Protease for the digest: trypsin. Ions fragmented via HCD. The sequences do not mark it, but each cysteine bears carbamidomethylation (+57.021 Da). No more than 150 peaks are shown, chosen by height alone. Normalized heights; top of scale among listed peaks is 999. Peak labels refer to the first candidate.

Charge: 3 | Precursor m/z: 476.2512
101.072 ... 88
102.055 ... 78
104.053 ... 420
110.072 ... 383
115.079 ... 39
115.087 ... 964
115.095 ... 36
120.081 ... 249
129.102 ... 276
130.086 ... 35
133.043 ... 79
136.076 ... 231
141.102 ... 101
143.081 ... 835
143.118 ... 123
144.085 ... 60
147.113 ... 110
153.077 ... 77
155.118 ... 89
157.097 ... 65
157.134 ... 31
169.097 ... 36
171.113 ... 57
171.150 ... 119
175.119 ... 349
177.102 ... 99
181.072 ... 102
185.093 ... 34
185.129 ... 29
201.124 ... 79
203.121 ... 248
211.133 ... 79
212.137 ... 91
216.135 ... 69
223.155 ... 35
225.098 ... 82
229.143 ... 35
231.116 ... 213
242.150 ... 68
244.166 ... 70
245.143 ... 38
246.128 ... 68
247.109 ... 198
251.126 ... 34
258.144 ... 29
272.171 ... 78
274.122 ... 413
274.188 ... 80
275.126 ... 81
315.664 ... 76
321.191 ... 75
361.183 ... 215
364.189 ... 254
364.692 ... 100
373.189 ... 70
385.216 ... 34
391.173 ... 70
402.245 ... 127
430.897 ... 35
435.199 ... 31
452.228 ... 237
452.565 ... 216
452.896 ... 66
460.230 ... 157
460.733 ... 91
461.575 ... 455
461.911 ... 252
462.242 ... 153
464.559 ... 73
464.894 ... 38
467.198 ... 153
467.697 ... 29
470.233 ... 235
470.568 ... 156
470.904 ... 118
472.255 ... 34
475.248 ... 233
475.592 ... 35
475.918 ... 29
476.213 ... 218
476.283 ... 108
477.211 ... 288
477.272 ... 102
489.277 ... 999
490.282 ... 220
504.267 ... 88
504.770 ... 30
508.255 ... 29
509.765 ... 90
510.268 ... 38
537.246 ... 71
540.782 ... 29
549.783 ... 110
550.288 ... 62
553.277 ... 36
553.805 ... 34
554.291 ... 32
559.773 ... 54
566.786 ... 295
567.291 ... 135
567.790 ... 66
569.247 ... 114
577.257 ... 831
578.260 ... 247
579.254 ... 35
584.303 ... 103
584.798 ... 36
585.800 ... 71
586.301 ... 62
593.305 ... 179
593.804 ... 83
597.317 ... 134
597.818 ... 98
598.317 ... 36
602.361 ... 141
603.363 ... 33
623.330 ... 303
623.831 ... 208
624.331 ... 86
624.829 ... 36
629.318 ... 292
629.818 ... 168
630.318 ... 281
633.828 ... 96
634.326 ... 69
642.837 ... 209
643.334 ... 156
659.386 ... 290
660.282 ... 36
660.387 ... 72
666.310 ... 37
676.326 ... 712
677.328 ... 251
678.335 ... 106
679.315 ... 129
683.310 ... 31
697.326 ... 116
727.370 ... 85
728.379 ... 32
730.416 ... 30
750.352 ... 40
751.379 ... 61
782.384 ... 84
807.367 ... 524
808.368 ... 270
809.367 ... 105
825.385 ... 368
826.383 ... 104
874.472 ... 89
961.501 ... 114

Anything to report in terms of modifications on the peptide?
Yep: carbamylation on the N-terminus.

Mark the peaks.
489.28 y4, 115.09 a1, 143.08 b1, 807.37 b9-H2O, 110.07 Imm-H, 825.39 b9, 175.12 y1, 659.39 y6, 808.37 b9-H2O M+1, 490.28 y4 M+1, 642.84 y13²⁺, 593.31 y12²⁺, 643.33 y13²⁺ M+1, 602.36 y5, 679.32 b7-H2O, 402.25 y3, 697.33 b7, 961.50 y10, 549.78 y11²⁺, 809.37 b9-H2O M+2, 826.38 b9 M+1, 584.30 y12-H2O²⁺, 633.83 y13-H2O²⁺, 874.47 y9, 101.07 Imm-Q, 593.80 y12²⁺ M+1, 274.19 y2, 321.19 y6-H2O²⁺, 660.39 y6 M+1, 634.33 y13-H2O²⁺ M+1, 242.15 b2, 550.29 y11²⁺ M+1, 144.09 b1 M+1, 750.35 b8-H2O, 245.14 y4²⁺, 553.28 b5, 385.22 y3-NH3, 472.26 y4-NH3, 603.36 y5 M+1, 730.42 y7, 540.78 y11-H2O²⁺, 258.14 GLS internal

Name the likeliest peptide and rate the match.
[Carbamyl]-VVSHSGSAGLSQVR 0.99

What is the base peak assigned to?
It is y4 at m/z 489.277: the last 4 residues (SQVR), charge 1+.

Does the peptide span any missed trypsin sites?
No missed cleavages.

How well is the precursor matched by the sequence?
Compared with the calculated m/z (476.2514), the error amounts to -0.5 ppm.